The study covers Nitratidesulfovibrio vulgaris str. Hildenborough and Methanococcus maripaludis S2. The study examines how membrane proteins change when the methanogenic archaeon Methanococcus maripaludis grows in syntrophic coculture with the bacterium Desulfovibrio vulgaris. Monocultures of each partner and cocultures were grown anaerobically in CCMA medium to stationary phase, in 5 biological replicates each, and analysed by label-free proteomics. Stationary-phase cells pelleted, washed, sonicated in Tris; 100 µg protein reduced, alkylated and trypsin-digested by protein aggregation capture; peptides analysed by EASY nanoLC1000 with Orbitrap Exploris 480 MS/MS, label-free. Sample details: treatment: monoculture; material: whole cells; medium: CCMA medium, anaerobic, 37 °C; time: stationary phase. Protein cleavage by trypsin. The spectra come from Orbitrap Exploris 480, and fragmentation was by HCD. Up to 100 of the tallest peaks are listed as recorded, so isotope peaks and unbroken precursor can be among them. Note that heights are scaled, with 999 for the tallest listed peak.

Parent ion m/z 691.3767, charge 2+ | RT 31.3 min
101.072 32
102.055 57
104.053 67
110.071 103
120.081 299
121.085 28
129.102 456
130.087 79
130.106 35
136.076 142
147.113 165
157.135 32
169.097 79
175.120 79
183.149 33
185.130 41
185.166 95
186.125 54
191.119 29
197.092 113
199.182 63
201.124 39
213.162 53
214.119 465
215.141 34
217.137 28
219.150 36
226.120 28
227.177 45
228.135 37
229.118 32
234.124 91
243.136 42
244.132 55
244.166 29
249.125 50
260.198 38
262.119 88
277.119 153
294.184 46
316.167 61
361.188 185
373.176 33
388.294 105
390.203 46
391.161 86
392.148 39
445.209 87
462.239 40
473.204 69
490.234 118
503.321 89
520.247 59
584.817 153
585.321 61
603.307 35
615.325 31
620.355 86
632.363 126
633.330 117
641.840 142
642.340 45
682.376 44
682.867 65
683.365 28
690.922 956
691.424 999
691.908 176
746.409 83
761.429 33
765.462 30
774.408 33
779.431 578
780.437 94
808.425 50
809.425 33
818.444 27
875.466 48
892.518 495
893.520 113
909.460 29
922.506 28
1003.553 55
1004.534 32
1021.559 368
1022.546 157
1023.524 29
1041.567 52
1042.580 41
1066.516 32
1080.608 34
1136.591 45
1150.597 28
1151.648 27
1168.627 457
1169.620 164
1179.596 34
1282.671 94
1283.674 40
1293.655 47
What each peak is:
| m/z | ion |
|---|---|
| 102.055 | immonium E |
| 120.081 | immonium F |
| 121.085 | immonium F 13C |
| 129.102 | y1-H2O |
| 130.087 | y1-NH3 |
| 130.106 | y1-H2O 13C |
| 147.113 | y1 |
| 186.125 | a2 |
| 197.092 | b2-NH3 |
| 214.119 | b2 |
| 215.141 | internal-EI-CO |
| 234.124 | internal-NF-CO |
| 243.136 | internal-EI |
| 244.132 | internal-DK |
| 249.125 | internal-FE-CO |
| 260.198 | y2 |
| 262.119 | internal-NF |
| 277.119 | internal-FE |
| 361.188 | b3 |
| 373.176 | internal-EDK |
| 388.294 | y3 |
| 390.203 | internal-FEI |
| 391.161 | internal-NFE |
| 392.148 | internal-FED |
| 462.239 | a4 |
| 473.204 | b4-NH3 |
| 490.234 | b4 |
| 503.321 | y4 |
| 584.817 | y9^2 |
| 585.321 | y9^2 13C |
| 632.363 | y5 |
| 633.330 | y10-NH3^2 |
| 641.840 | y10^2 |
| 642.340 | y10^2 13C |
| 682.867 | parent-NH3^2 |
| 683.365 | parent-NH3^2 13C |
| 761.429 | y6-H2O |
| 779.431 | y6 |
| 780.437 | y6 13C |
| 892.518 | y7 |
| 893.520 | y7 13C |
| 1003.553 | y8-H2O |
| 1004.534 | y8-NH3 |
| 1021.559 | y8 |
| 1168.627 | y9 |
| 1282.671 | y10 |
| 1283.674 | y10 13C |
Assignment: VNFEIFEDKIK
Posterior probability: 99%
Monoisotopic mass: 1380.7289 Da
Mass error: +7.2 ppm
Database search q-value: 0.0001
Measured neutral mass: 1380.739 Da
Stretches of unproven order: none